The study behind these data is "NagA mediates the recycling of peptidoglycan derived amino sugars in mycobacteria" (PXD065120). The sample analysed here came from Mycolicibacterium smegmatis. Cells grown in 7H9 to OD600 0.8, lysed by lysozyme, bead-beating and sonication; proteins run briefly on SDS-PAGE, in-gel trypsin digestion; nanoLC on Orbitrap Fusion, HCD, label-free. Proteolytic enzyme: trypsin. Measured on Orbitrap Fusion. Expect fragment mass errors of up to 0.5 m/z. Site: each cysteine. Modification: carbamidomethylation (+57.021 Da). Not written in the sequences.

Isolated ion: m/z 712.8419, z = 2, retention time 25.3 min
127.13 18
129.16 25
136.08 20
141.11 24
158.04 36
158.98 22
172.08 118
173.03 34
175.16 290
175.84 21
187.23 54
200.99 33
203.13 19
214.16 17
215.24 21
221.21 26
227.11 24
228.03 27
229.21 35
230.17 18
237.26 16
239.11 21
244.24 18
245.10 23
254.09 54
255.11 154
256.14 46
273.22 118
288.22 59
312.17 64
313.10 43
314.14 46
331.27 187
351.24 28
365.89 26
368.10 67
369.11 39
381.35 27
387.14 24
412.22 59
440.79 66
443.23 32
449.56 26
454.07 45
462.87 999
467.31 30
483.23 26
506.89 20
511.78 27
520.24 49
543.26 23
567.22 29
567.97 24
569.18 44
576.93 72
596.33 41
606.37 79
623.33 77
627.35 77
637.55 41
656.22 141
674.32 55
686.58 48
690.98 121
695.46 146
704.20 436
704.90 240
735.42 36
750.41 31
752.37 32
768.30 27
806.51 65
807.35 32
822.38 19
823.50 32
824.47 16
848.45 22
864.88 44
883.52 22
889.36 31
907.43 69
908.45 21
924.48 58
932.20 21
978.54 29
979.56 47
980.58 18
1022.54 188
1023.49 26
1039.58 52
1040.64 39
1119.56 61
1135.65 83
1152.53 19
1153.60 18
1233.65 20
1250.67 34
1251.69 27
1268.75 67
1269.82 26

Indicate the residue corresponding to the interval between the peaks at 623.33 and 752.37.
Gap of 129.04 observed, consistent with residue mass 129.04 for glutamate (E).

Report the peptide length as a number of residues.
12 residues.

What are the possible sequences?
1) NGTIDTAEYERR | 0.99

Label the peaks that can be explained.
462.87 y7++
704.20 precursor-H2O++
175.16 y1
1022.54 y8-NH3
331.27 y2
255.11 b3-H2O
656.22 y11++ or b7-NH3
273.22 b3
172.08 b2
1135.65 y9-NH3
606.37 y4-NH3
627.35 y10++
623.33 y4
907.43 y7-NH3
806.51 y6-NH3
924.48 y7
1039.58 y8
1040.64 y8 M+1
735.42 y5-NH3
1250.67 b11
823.50 y6
807.35 y6-NH3 M+1
443.23 y3-NH3
752.37 y5
1251.69 b11 M+1
483.23 b5-H2O
1023.49 y8-NH3 M+1
245.10 a3
908.45 y7-NH3 M+1
136.08 Y immonium
824.47 y6 M+1